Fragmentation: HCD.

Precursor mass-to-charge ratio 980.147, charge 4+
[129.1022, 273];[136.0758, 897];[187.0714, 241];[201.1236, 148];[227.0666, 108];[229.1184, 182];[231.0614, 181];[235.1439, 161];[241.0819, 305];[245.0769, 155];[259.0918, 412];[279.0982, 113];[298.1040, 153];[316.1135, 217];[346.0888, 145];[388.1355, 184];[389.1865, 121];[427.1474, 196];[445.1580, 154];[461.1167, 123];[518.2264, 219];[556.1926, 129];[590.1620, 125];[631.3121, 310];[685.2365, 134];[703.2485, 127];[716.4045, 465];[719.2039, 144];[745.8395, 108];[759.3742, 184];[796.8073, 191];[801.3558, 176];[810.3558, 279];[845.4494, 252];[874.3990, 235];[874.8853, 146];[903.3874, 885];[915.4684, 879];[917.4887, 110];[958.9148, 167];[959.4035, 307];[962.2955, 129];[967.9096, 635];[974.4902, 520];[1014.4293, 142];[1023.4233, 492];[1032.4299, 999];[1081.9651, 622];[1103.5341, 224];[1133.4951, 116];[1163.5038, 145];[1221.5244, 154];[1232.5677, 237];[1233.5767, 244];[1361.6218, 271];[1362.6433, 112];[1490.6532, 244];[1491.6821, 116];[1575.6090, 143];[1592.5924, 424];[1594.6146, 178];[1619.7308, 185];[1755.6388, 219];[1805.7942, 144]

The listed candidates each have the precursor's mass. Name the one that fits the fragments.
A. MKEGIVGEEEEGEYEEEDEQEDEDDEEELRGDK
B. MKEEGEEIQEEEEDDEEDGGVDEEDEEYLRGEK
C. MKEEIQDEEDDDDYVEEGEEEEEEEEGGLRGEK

Candidate C. Matched fragment ions of the b and y series: 1 for A, 2 for B and 23 for C.

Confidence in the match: very strong
Marked peaks: {"y1-H2O": 129.1022, "imm. Y": 136.0758, "internal-EG": 187.0714, "internal-VE-CO": 201.1236, "internal-DE-H2O": 227.0666, "internal-VE": 229.1184, "internal-DD": 231.0614, "internal-EE-H2O": 241.0819, "internal-DE": 245.0769, "internal-EE": 259.0918, "internal-DY": 279.0982, "internal-EEG-H2O": 298.1040, "internal-EEG": 316.1135, "internal-DDD": 346.0888, "internal-EEE": 388.1355, "b3": 389.1865, "internal-EEGE": 445.1580, "internal-DDDD": 461.1167, "b4": 518.2264, "b5": 631.3121, "y7": 716.4045, "y13^2+": 745.8395, "b6": 759.3742, "b13^2+": 796.8073, "y14-H2O^2+": 801.3558, "y14^2+": 810.3558, "y8": 845.4494, "b7": 874.3990, "y15^2+": 874.8853, "y16^2+": 903.3874, "y17-H2O^2+": 958.9148, "y17-NH3^2+": 959.4035, "y17^2+": 967.9096, "y9": 974.4902, "y18-H2O^2+": 1023.4233, "y18^2+": 1032.4299, "y19^2+": 1081.9651, "y10": 1103.5341, "y20^2+": 1163.5038, "y11": 1232.5677, "y11 isotope": 1233.5767, "y12": 1361.6218, "y13": 1490.6532, "b13": 1592.5924, "b14": 1755.6388}